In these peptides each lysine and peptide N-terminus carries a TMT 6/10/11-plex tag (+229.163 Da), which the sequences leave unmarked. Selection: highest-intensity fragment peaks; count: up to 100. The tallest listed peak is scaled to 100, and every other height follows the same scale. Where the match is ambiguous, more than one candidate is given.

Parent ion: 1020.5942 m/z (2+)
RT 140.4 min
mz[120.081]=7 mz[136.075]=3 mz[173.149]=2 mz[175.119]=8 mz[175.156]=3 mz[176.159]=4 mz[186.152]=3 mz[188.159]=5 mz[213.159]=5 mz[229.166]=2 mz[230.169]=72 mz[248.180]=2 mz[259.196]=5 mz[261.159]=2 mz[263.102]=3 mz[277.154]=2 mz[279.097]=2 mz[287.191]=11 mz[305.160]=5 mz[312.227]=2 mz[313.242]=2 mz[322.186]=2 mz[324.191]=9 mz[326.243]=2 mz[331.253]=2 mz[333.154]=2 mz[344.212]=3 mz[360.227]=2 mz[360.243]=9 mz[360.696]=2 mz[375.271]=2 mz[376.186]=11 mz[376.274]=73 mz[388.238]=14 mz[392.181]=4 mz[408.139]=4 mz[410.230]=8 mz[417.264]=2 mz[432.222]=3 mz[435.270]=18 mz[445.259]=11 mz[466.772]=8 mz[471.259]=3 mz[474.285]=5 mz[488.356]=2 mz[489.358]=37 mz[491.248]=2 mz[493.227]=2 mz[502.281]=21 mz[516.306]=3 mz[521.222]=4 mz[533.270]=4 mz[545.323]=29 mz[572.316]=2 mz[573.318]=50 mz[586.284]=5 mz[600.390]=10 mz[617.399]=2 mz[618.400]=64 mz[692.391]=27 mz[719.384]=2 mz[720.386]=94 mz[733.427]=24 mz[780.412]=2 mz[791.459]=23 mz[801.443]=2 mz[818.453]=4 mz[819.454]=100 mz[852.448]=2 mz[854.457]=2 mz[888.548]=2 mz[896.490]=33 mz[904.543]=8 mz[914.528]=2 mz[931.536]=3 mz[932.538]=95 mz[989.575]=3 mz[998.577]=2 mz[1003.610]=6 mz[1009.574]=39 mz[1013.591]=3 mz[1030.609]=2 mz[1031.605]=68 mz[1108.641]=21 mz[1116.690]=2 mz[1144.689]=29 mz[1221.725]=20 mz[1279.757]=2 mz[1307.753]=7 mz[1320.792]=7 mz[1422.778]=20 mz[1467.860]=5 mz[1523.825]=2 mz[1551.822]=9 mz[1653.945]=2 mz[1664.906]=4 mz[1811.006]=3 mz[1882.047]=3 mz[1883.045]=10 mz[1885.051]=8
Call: GTGGAFVLVLYDEIK (high)
PTMs: only the fixed ones; Elemental formula: C90[13C]8H156N18[15N]2O26; Monoisotopic mass: 2039.1709 Da; Error: +1.5 ppm; Explained intensity: 86%; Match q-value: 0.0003; Source protein: ADP,ATP carrier protein (sesB, Q26365); Residues: 295-309; Neutral mass: 2039.174 Da
Fragment annotation:
mz,ion
376.27,y1
489.36,y2
618.40,y3
733.43,y4
896.49,y5
1009.57,y6
1108.64,y7
1221.73,y8
1320.79,y9
1467.86,y10
287.19,b1
388.24,b2
445.26,b3
502.28,b4
573.32,b5
720.39,b6
819.45,b7
932.54,b8
1031.61,b9
1144.69,b10
1307.75,b11
1422.78,b12
1551.82,b13
1664.91,b14
600.39,y3-H2O
801.44,b7-H2O
914.53,b8-H2O
1013.59,b9-H2O
259.20,a1
360.24,a2
417.26,a3
474.29,a4
545.32,a5
692.39,a6
791.46,a7
904.54,a8
1003.61,a9
1116.69,a10
1279.76,a11
1523.83,a13
213.16,internal-VL
277.15,internal-LY
279.10,internal-YD
312.23,internal-VLV
326.24,internal-LVL
333.15,internal-GGAF
360.23,internal-FVL
392.18,internal-LYD
408.14,internal-YDE
491.25,internal-VLYD
521.22,internal-LYDE
120.08,immonium F
136.08,immonium Y
230.17,intact tag

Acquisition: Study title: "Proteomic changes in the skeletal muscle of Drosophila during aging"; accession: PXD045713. Material from Drosophila melanogaster was analysed. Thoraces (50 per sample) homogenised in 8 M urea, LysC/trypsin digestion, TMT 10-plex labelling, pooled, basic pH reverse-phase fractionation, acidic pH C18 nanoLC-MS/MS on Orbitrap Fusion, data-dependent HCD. Sample details: run type: fraction series; strain: w1118; material: thorax (skeletal muscle), male; mixed conditions: age 1 week and 8 weeks; fraction: 3. Digested with trypsin. The peptide ions were fragmented by HCD; the mass spectrometer was Orbitrap Fusion.